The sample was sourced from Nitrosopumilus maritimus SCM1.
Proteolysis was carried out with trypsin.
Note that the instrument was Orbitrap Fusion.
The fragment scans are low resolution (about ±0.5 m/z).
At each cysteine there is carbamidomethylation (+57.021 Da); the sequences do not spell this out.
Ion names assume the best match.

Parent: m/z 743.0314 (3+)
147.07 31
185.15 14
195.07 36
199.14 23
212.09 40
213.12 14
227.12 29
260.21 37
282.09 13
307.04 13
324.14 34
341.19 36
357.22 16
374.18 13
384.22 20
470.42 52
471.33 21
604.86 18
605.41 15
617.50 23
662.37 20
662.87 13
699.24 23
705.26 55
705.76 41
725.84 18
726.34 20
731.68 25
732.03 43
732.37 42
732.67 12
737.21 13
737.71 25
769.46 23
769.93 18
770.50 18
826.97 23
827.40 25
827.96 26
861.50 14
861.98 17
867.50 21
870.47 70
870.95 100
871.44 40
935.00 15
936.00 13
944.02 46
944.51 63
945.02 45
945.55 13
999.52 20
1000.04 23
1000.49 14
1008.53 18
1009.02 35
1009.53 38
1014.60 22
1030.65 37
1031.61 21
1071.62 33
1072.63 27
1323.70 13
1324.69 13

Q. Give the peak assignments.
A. 147.07 y1 +K, 260.21 y2 +I, 470.42 y4 +PI, 617.50 y5 +F, 867.50 y7 +SY, 1014.60 y8 +F, 1071.62 y9 +G, 604.86 y10++ +H, 1323.70 y11 +D, 662.37 y11++, 769.46 y13++ +TI, 827.40 y14++ +D, 870.47 y15++ +S, 944.02 y16++ +F, 1008.53 y17++ +E, 705.26 y18+++ +P, 212.09 b2 +NP, 341.19 b3 +E, 861.50 y15-H2O++, 935.00 y16-H2O++, 999.52 y17-H2O++, 195.07 b2-NH3, 324.14 b3-NH3, 737.21 precursor-H2O+++, 471.33 y4 isotope, 1072.63 y9 isotope, 1324.69 y11 isotope

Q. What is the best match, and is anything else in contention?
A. NPEFSDTIDHGFSYFPIIK
Assignment confidence: almost certain
Also possible: none

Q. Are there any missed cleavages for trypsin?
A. Zero.

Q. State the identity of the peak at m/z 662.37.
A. m/z 662.37 = y11++; the last 11 residues (DHGFSYFPIIK), charge 2+.

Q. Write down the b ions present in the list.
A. b2 and b3.

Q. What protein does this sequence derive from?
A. Uncharacterized protein (Nmar_1594, A9A612), residues 191 to 209.